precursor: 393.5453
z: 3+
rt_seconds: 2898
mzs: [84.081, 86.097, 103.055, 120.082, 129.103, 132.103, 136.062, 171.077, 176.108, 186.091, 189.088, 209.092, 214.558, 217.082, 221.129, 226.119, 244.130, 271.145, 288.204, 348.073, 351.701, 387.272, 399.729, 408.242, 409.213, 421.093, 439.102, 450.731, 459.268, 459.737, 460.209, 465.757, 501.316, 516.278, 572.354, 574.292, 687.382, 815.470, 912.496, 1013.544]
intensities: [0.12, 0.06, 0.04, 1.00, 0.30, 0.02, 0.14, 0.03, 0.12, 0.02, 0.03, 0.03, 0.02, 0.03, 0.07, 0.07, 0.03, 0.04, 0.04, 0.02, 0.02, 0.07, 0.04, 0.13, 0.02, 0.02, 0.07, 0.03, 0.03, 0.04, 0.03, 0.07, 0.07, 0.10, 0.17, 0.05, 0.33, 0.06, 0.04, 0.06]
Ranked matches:
* FTDKDANVRL: 99%
Modifications: none | Chemical formula: C51H83N15O17 | Matched intensity: 69% | Bond coverage: 9 of 9 | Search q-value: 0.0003 | Residues whose order the peaks leave open: none
Annotated peaks: 84.08 immonium K-NH3; 86.10 immonium L/I; 120.08 immonium F; 132.10 y1; 189.09 internal TD-CO; 217.08 internal TD; 221.13 a2; 244.13 internal DK; 288.20 y2; 387.27 y3; 399.73 y7-NH3 2+; 408.24 y7 2+; 465.76 y8 2+; 501.32 y4; 516.28 y9 2+; 572.35 y5; 687.38 y6; 815.47 y7; 912.50 y8-H2O; 1013.54 y9-H2O

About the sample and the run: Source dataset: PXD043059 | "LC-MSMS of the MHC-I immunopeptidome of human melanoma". The origin of the sample is Homo sapiens. Experimental condition: extract: MHC class I immunoprecipitated peptides. The spectra come from peptides that were not subjected to protease digestion. Data acquired on orbitrap.